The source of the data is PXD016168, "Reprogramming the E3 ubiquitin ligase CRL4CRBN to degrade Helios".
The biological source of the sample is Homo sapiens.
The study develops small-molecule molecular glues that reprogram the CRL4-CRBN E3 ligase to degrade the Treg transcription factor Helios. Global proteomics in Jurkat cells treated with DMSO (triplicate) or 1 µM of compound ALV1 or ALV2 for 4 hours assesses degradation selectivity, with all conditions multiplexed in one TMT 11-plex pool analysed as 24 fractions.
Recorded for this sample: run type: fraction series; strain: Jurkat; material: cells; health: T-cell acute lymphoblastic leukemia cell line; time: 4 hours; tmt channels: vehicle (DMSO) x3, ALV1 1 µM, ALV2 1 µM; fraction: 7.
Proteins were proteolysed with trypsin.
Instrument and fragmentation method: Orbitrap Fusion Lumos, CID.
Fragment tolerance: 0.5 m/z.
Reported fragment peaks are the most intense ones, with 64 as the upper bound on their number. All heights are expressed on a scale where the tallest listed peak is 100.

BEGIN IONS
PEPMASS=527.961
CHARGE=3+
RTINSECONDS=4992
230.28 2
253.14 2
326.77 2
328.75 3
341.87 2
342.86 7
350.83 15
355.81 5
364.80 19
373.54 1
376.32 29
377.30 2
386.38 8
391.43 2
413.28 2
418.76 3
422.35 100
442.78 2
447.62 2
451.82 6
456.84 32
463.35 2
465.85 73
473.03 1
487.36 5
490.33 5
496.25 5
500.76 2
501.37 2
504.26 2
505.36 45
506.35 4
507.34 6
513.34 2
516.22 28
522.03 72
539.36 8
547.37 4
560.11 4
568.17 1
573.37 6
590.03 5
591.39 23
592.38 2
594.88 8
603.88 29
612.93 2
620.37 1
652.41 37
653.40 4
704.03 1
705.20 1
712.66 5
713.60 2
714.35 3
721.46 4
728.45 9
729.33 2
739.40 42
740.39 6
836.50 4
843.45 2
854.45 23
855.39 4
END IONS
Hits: {"(+229.16)-IFTHDSFEK(+229.16)": "near certain"}
Chemical formula: C68[13C]8H114N14[15N]2O20
Calculated mass: 1580.8604 Da
Intensity explained: 80%
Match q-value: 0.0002
Source protein: tRNA (guanine(37)-N(1))-methyltransferase (TRMT5, Q32P41)
Taxon: Homo sapiens
Precursor neutral mass: 1580.861 Da
Stretches of unproven order: I1-F2
Labelled peaks: 253.14 = y2++ | 364.80 = b4++ | 376.32 = y1 | 377.30 = y1 M+1 | 422.35 = b5++ | 456.84 = b6-H2O++ | 465.85 = b6++ | 490.33 = b2 | 496.25 = y6++ | 505.36 = y2 | 506.35 = y2 M+1 | 522.03 = precursor-H2O+++ | 539.36 = b7++ | 573.37 = b3-H2O | 591.39 = b3 | 592.38 = b3 M+1 | 603.88 = b8++ | 652.41 = y3 | 653.40 = y3 M+1 | 721.46 = y4-H2O | 728.45 = b4 | 729.33 = b4 M+1 | 739.40 = y4 | 740.39 = y4 M+1 | 836.50 = y5-H2O | 843.45 = b5 | 854.45 = y5 | 855.39 = y5 M+1